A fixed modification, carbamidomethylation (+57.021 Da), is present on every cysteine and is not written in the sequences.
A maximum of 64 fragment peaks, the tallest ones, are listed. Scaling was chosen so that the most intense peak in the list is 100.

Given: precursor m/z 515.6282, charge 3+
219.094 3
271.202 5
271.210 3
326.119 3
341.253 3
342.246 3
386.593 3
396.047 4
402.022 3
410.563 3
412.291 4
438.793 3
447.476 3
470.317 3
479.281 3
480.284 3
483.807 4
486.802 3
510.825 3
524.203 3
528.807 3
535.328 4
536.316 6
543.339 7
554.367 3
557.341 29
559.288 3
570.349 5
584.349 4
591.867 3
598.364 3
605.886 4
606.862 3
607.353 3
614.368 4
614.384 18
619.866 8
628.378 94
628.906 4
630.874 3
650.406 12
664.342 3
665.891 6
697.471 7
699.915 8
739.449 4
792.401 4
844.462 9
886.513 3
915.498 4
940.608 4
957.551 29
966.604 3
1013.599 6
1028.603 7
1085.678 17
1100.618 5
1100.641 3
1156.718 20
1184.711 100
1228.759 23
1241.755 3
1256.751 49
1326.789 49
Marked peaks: y2 219.094, b3 341.253, b9++ 483.807, b10++ 557.341, PTAFAA internal 559.288, b11-NH3++ 584.349, b12-NH3++ 619.866, b12++ 628.378, b6 697.471, b9 966.604, a11 1156.718, b11 1184.711, b13 1326.789
Peptide call: KVITVRPTAFAAAAE
Estimated confidence: high
Next best: -
Calculated mass: 1543.8722 Da; Intensity explained: 50%; Bond coverage: 7 of 14; Protein: Electron transfer flavoprotein subunit alpha (CCNA_00763, A0A0H3C7R1); Location: 143-157; Taxon: Caulobacter vibrioides; Measured neutral mass: 1543.863 Da; Specificity: one end was not made by the enzyme; Order not fixed by the main ion series: K1-I3, T4-R6, P7-A9, A14-E15

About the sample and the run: The specimen is from Caulobacter vibrioides NA1000. Experimental condition: strain: NA1000; medium: PYE. The protease here was trypsin. Spectrometer: timsTOF Pro.